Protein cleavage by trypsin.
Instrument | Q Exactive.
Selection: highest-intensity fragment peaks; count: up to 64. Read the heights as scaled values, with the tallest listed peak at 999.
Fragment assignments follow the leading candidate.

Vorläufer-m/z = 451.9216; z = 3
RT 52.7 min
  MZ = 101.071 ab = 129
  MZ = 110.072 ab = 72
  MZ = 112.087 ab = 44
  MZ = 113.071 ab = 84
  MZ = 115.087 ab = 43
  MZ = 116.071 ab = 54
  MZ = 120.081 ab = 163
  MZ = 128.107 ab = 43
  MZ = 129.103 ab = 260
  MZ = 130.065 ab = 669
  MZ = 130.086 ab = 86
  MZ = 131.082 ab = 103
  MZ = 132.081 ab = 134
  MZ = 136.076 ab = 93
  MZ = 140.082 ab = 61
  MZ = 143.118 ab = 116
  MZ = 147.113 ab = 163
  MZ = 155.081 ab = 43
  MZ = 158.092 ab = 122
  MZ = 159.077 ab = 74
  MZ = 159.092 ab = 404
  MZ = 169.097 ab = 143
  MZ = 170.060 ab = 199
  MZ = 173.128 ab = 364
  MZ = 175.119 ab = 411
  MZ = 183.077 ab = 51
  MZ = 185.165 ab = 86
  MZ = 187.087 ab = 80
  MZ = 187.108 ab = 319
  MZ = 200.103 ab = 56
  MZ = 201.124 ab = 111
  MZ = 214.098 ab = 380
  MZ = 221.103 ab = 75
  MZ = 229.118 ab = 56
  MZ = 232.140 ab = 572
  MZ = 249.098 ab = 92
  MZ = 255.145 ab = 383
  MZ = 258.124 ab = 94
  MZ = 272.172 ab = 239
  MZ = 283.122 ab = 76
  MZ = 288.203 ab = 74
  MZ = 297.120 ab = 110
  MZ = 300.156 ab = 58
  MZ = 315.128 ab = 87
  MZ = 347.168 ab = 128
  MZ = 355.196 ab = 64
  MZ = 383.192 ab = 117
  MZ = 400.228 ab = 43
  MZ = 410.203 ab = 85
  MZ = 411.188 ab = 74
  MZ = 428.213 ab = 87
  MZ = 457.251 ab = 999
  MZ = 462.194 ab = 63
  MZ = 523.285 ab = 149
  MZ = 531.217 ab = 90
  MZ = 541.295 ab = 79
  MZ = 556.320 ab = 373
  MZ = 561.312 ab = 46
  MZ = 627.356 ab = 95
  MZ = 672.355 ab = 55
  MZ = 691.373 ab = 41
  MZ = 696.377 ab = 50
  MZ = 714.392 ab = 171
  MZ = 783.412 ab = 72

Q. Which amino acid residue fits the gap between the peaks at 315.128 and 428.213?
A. The gap comes to 113.085. The residue that fits is leucine or isoleucine (L/I), residue mass 113.084.

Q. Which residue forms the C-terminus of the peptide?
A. R, that is, arginine.

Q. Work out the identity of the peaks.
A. y(1) +R = 175.119, y(2) +P = 272.172, y(3) +Q = 400.228, y(4) +G = 457.251, y(5) +V = 556.320, y(6) +A = 627.356, y(7) +S = 714.392, b(2) +QA = 200.103, b(3) +D = 315.128, b(4) +I = 428.213, b(5) +L = 541.295, y(1)-NH3 = 158.092, y(2)-NH3 = 255.145, y(7)-H2O = 696.377, b(2)-NH3 = 183.077, b(3)-H2O = 297.120, b(4)-H2O = 410.203, b(4)-NH3 = 411.188, b(5)-H2O = 523.285, a(1) = 101.071, internal-ADI = 300.156, immonium R-NH3 = 112.087

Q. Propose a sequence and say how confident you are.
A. QADILVSAVGQPR
Estimated confidence: near certain, 99%

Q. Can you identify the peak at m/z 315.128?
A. That's b(3) at m/z 315.128, in other words the first 3 residues (QAD), charge 1+.

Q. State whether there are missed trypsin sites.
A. Zero.

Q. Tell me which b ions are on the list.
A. b2, b3, b4 and b5.